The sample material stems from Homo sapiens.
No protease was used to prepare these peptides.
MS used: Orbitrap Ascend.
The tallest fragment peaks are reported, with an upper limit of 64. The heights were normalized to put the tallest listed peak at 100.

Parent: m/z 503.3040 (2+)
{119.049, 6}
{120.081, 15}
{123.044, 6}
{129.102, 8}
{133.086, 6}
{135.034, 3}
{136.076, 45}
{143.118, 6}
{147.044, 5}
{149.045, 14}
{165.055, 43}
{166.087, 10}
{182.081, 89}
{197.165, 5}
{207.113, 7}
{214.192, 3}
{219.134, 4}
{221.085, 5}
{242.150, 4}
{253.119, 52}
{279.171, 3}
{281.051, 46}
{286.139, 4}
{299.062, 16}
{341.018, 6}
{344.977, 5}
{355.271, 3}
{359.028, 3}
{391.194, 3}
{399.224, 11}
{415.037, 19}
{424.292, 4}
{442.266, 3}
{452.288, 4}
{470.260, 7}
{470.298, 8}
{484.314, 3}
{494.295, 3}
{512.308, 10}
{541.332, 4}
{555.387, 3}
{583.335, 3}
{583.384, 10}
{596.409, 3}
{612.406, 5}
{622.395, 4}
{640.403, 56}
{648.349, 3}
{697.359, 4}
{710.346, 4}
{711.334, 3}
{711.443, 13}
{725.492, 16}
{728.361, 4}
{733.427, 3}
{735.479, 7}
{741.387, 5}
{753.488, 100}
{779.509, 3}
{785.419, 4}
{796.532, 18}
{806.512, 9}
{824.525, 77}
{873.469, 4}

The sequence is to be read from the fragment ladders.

The precursor ion (m/z 503.3040, charge 2+) has a neutral mass of 1004.593 Da.

Series: b; read from: N-terminus; start: a proton (1.007):
b ion 355.271: +354.264 = a gap that this step does not resolve
b ion 470.298: +115.027 = D
b ion 583.384: +113.086 = L/I
b ion 640.403: +57.019 = G
b ion 753.488: +113.085 = L/I
b ion 824.525: +71.037 = A
Spacing between the final b ion and MH+ minus water: 163.07 = Y

The steps fix (354.264 Da)DLGLAY, where a mass stands for residues that they leave open. L is written for L/I.

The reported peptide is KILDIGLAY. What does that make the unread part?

Gap 354.264 -> KIL (354.263)
The peptide's calculated mass is 1004.591 Da.

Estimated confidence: high
Peak labels: {"136.076": "imm. Y", "182.081": "y1", "214.192": "a2", "242.150": "internal GLA", "253.119": "y2", "286.139": "internal DIG", "355.271": "b3", "399.224": "internal LDIG", "452.288": "b4-H2O", "470.298": "b4", "494.295": "p-H2O++", "555.387": "a5", "583.384": "b5", "612.406": "a6", "622.395": "b6-H2O", "640.403": "b6", "725.492": "a7", "735.479": "b7-H2O", "753.488": "b7", "796.532": "a8", "806.512": "b8-H2O", "824.525": "b8"}